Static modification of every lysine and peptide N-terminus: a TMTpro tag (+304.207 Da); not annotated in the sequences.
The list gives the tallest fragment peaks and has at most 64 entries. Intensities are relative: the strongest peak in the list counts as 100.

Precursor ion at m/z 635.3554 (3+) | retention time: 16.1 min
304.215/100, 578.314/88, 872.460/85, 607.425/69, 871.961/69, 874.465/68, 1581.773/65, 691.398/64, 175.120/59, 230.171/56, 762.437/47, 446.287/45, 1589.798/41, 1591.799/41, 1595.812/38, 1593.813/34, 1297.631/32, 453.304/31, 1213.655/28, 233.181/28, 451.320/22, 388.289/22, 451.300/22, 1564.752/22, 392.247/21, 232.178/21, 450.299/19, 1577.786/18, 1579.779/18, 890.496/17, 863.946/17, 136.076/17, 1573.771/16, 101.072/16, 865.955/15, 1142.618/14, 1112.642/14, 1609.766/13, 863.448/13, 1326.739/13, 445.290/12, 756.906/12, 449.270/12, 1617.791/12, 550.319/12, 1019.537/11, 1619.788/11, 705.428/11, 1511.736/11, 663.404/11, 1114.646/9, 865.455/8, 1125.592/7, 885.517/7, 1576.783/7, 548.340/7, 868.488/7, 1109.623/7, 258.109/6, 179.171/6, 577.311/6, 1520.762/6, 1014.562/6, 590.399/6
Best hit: SGELAQEYDKR (99%)
Modified residues: only the fixed ones
Theoretical neutral mass: 1903.0296 Da
Precursor error: +7.7 ppm
Share of listed intensity explained: 42%
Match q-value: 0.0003
From protein: Structural maintenance of chromosomes protein 1A (Smc1a, Q9CU62)
Peak identities: Imm-Q (101.072) | Imm-Y (136.076) | y1 (175.120) | internal-QE (258.109) | y2 2+ (304.215) | b1 (392.247) | b2 (449.270) | internal-DK (548.340) | a3 (550.319) | b3 (578.314) | y2-NH3 (590.399) | y2 (607.425) | a4 (663.404) | b4 (691.398) | y3-NH3 (705.428) | y10 2+ (756.906) | b5 (762.437) | y4-NH3 (868.488) | y4 (885.517) | b6 (890.496) | y5 (1014.562) | b7 (1019.537) | y6-NH3 (1125.592) | y6 (1142.618) | y7 (1213.655) | b9 (1297.631) | y8 (1326.739)

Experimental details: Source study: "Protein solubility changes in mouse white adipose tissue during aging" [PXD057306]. Derived from Mus musculus. Sample conditions: run type: fraction series; material: white adipose tissue; fraction: basic pH reverse phase fraction 19. The protease used was trypsin. Instrument and fragmentation method: Q Exactive HF, HCD.